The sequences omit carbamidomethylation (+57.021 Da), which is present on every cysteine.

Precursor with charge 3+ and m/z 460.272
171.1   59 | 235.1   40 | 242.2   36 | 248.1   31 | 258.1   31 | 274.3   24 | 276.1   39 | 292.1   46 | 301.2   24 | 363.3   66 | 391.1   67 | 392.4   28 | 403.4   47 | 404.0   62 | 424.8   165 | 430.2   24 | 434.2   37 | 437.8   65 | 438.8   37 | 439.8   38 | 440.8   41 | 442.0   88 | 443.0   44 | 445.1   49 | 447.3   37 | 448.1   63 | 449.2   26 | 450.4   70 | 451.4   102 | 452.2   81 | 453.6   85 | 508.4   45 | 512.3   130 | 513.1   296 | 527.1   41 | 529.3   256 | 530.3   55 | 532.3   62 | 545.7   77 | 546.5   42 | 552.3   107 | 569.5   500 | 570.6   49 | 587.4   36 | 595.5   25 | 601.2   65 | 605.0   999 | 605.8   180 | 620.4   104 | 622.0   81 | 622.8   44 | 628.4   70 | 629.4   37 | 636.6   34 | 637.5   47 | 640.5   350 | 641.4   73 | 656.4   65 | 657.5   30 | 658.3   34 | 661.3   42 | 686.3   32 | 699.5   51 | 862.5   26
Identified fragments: 605.0: y11 2+, 569.5: y10 2+, 640.5: y12 2+, 512.3: y9-NH3 2+ or y9-H2O 2+, 552.3: b11 2+, 391.1: y3, 601.2: y5, 171.1: b2, 276.1: y2, 434.2: b5-H2O, 242.2: b3, 258.1: y2-H2O
Putative IDs:
* VAAPLLGRPLDEK [99%]
Chemical formula: C62H107N17O18
Explained intensity: 42%
Cleavages seen: 6 of 12
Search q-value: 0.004
Precursor neutral mass: 1377.794 Da

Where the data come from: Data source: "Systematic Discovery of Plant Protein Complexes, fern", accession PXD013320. The sample was obtained from Ceratopteris richardii. Experimental condition: run type: fraction series; material: frond extract; extract: native extract, size exclusion chromatography. The proteins were cleaved with trypsin. Tandem mass spectra were obtained on Orbitrap Fusion. Fragments were measured at unit resolution, so match them within 0.5 m/z.